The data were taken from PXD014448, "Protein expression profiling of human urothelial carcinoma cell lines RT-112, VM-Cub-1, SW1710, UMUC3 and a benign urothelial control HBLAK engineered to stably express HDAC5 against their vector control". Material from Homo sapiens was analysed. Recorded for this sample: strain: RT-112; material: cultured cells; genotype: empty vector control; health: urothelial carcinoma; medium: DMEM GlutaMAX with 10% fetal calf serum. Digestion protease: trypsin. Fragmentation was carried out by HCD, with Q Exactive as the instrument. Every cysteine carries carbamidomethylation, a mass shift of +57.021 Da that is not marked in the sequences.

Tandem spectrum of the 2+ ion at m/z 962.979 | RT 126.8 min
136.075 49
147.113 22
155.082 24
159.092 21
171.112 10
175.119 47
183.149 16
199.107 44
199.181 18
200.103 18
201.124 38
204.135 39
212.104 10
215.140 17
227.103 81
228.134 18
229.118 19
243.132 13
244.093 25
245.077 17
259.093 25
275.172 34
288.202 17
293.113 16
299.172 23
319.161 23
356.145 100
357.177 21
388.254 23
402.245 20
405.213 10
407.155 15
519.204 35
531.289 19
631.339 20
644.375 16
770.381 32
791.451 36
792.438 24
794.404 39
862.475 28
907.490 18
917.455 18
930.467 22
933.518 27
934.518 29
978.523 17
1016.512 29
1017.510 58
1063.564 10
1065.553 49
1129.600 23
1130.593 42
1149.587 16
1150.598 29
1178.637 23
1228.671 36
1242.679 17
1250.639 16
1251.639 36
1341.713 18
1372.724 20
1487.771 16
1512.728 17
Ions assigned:
mz,ion
147.11,y1 +K
204.14,y2 +G
275.17,y3 +A
388.25,y4 +I
631.34,y6 +NE
794.40,y7 +Y
907.49,y8 +I
978.52,y9 +A
1065.55,y10 +S
1178.64,y11 +L
1341.71,y12 +Y
229.12,b2 +DL
201.12,a2
356.15,PEE internal
357.18,NEI internal
407.16,YNE internal
136.08,Y immonium
Sequences that fit:
  DLPEEYLSAIYNEIAGK 99%
Modifications: none
Theoretical neutral mass: 1923.9466 Da
Cleavages seen: 12 of 16
Protein's organism: Homo sapiens
Measured neutral mass: 1923.943 Da
Residues the ladder does not order: D1-L2, P3-E5, N12-E13